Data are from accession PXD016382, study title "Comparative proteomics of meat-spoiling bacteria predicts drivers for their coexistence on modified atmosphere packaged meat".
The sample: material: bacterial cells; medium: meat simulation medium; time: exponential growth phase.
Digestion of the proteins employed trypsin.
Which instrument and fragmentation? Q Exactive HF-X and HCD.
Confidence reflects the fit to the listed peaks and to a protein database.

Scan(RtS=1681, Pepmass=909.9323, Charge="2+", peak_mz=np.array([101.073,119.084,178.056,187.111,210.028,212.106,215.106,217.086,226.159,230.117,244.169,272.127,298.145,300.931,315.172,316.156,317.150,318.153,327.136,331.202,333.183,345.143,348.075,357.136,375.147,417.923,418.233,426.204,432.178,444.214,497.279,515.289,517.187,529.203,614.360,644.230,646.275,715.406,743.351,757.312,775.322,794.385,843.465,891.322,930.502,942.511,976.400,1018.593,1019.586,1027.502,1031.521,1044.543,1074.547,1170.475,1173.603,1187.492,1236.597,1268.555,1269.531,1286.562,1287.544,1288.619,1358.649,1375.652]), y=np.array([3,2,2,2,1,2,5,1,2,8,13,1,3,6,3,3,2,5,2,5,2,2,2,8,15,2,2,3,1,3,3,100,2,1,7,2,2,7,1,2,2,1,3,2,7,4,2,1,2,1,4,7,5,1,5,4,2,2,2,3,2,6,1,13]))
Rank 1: VDTQSDENSQTVPSSPK
Posterior probability: 0.99
Formula: C73H119N21O33
Monoisotopic mass: 1817.8279 Da
Mass error: +12.2 ppm
Share of listed intensity explained: 74%
Bond coverage: 14 of 16
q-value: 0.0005
Peptide ends: one end was not made by the enzyme
Residues whose order the peaks leave open: V1-D2, P16-K17
Peak labels:
ion	m/z
Q immonium	101.073
a2	187.111
int(TQ-H2O)	212.106
b2	215.106
int(DT)	217.086
y2-H2O	226.159
int(TQ)	230.117
y2	244.169
int(PSS)	272.127
b3-H2O	298.145
b3	316.156
int(TQS)	317.150
int(DTQ-H2O)	327.136
y3	331.202
int(DTQ)	345.143
y4	418.233
b4-H2O	426.204
int(DTQS)	432.178
b4	444.214
y5-H2O	497.279
y5	515.289
y6	614.360
b6	646.275
y7	715.406
y14-H2O^2+	743.351
b7-H2O	757.312
b7	775.322
y8	843.465
y9	930.502
b9	976.400
y10	1044.543
y11	1173.603
b11-H2O	1187.492
b12-H2O	1286.562
b12-NH3	1287.544
y12	1288.619
y13	1375.652